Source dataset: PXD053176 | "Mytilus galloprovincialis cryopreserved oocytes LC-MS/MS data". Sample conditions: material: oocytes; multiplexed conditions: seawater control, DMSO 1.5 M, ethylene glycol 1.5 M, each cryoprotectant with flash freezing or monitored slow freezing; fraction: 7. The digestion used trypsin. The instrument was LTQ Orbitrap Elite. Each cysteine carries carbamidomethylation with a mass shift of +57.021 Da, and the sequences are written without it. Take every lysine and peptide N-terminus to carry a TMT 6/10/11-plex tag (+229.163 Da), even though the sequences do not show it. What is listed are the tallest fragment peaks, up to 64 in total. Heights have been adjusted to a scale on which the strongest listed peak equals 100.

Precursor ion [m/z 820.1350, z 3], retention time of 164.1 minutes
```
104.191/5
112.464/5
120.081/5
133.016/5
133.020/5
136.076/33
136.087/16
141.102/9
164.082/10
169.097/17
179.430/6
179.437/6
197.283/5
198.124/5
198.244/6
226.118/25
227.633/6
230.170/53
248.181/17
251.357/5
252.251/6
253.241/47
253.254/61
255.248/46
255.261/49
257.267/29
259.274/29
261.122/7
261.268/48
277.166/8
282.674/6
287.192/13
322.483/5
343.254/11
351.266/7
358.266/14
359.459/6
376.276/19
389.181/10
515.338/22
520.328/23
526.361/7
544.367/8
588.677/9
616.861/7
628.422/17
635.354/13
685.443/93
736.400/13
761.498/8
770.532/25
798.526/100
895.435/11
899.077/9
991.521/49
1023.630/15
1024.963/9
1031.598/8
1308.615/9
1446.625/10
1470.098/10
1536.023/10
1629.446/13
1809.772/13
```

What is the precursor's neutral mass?
2457.383 Da. Working: subtract the proton mass 1.00728 from the m/z, then multiply by 3.

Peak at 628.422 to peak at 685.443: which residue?
The match is glycine (G): gap 57.021, residue mass 57.021.

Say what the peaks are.
y1 at 376.28, y3 at 520.33, y4 at 635.35, y5 at 736.40, y8 at 991.52, b1 at 343.25, b3 at 515.34, b4 at 628.42, b5 at 685.44, b6 at 798.53, b8 at 1023.63, y1-H2O at 358.27, a6 at 770.53, PQY internal at 389.18, Imm-Y at 136.08, intact tag at 230.17

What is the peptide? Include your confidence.
1) LTALGLPQYPALPGTTDGSK - 99%

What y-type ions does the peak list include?
y1, y3, y4, y5 and y8.

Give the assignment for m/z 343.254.
The identity of the m/z 343.254 peak is b1: the first residue (L), charge 1+.